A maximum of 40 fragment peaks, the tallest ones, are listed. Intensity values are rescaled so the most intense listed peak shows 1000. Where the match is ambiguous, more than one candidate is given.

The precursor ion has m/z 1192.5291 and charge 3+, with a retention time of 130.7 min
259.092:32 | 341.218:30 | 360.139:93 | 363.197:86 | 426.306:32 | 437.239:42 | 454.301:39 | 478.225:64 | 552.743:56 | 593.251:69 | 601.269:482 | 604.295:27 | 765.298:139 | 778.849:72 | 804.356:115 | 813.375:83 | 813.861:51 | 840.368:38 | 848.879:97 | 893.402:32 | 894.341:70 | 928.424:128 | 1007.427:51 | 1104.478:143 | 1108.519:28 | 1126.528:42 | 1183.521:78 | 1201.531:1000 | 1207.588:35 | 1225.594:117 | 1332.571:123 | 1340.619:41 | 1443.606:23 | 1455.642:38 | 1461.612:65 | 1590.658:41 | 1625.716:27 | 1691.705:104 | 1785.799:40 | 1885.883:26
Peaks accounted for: 1201.531 (y11); 601.269 (y11 2+); 1104.478 (y10); 765.298 (y7); 928.424 (b9); 1332.571 (y12); 1225.594 (b12); 1691.705 (y15); 360.139 (int. TEE); 363.197 (y3); 1183.521 (y11-H2O); 894.341 (y8); 593.251 (y5); 1461.612 (y13); 478.225 (y4); 552.743 (y10 2+); 1007.427 (y9); 437.239 (int. PPLE); 1126.528 (b11); 1590.658 (y14); 1340.619 (b13); 1785.799 (b18); 454.301 (b5); 1455.642 (b14); 1207.588 (b12-H2O); 426.306 (a5); 259.092 (int. EE); 341.218 (b4); 1108.519 (b11-H2O); 1625.716 (b16-H2O); 1443.606 (y13-H2O)
Sequence: LGLGIDEDDPTVDDTSAAVTEEMPPLEGDDDTSR, probability 99%
Elemental formula: C146H231N37O65S | Error: +0.7 ppm | Bonds covered: 20 of 33 | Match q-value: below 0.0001 | Organism: Mus musculus | Neutral mass: 3574.565 Da

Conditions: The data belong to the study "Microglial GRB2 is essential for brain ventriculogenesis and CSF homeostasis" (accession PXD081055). The specimen is from Mus musculus. Conditions of this sample: material: whole brain; genotype: wild type (Grb2 fl/fl control). Digestion enzyme: trypsin. The mass spectrometer used was Q Exactive Plus, with HCD as the fragmentation method.